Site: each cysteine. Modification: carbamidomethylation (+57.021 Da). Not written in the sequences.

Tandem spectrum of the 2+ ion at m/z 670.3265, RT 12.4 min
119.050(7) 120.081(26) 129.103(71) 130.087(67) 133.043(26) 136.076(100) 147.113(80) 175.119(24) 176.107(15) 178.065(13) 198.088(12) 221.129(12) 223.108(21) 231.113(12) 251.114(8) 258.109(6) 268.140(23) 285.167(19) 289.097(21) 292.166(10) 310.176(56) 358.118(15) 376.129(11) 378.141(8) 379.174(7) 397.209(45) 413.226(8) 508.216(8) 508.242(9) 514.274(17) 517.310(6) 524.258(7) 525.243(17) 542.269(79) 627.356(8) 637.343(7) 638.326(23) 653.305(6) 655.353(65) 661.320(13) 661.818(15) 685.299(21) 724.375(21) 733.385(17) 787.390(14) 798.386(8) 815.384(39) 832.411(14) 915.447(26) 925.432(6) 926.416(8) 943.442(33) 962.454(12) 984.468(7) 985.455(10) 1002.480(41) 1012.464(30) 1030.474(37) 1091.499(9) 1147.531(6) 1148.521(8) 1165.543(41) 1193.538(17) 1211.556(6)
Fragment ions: 147.113 (y1), 310.176 (y2), 397.209 (y3), 685.299 (y5), 798.386 (y6), 285.167 (b2), 413.226 (b3), 542.269 (b4), 655.353 (b5), 815.384 (b6), 943.442 (b7), 1030.474 (b8), 1193.538 (b9), 129.103 (y1-H2O), 130.087 (y1-NH3), 292.166 (y2-H2O), 508.242 (y4-NH3), 268.140 (b2-NH3), 524.258 (b4-H2O), 525.243 (b4-NH3), 637.343 (b5-H2O), 638.326 (b5-NH3), 925.432 (b7-H2O), 926.416 (b7-NH3), 1012.464 (b8-H2O), 514.274 (a4), 627.356 (a5), 787.390 (a6), 915.447 (a7), 1002.480 (a8), 1165.543 (a9), 661.320 (precursor-H2O^2), 661.818 (precursor-NH3^2), 258.109 (int(QE)), 289.097 (int(CQ)), 358.118 (int(CQS-H2O)), 376.129 (int(CQS)), 133.043 (imm(C(cam))), 136.076 (imm(Y))
Peptide call: QRQEICQSYK - 0.99
PTMs: only the fixed ones; Elemental formula: C55H90N18O19S; Calculated monoisotopic mass: 1338.6350 Da; Precursor error: +2.5 ppm; Matched intensity: 79%; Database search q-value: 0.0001; Taxon: Mus musculus; Measured neutral mass: 1338.638 Da

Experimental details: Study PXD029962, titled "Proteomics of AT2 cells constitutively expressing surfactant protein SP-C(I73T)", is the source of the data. Sample: Mus musculus. Digestion: trypsin. The spectra come from Q Exactive HF, and fragmentation was by HCD.